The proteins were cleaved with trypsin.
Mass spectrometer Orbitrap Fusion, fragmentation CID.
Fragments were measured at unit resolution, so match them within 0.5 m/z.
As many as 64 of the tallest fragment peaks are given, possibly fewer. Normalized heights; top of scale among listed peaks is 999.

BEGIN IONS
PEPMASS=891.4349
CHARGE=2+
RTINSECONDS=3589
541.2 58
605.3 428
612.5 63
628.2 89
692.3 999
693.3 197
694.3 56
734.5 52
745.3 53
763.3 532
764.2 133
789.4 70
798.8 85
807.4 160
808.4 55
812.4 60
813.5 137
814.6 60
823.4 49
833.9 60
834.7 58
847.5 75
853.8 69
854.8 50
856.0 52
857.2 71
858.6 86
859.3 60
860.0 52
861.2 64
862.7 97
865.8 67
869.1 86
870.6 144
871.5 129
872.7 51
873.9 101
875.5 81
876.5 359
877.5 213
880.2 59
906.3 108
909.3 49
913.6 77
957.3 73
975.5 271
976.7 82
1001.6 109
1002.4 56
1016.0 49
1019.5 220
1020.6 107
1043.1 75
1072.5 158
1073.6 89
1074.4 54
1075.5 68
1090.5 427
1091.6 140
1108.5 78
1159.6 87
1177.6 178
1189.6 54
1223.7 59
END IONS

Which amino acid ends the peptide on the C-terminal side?
It is arginine (R).

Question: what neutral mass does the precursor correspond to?
In daltons, 1780.855, from (m/z − 1.00728) × 2.

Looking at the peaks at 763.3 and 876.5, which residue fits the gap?
gap=113.2; residue=leucine or isoleucine (L/I); residue mass=113.1

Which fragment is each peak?
y5: 605.3
y6: 692.3
y6 isotope: 693.3
y7-H2O: 745.3
y7: 763.3
y7 isotope: 764.2
b8-H2O: 789.4
b8: 807.4
b8 isotope: 808.4
y8: 876.5
y8 isotope: 877.5
b9: 906.3
y9: 975.5
y9 isotope: 976.7
b10-H2O: 1001.6
b10-H2O isotope: 1002.4
b10: 1019.5
b10 isotope: 1020.6
b11-H2O: 1072.5
b11-H2O isotope: 1073.6
b11: 1090.5
b11 isotope: 1091.6
b12-H2O: 1159.6
b12: 1177.6
y11: 1189.6

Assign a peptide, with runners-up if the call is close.
GGDLSYDVVIASPDAM(ox)R - 99%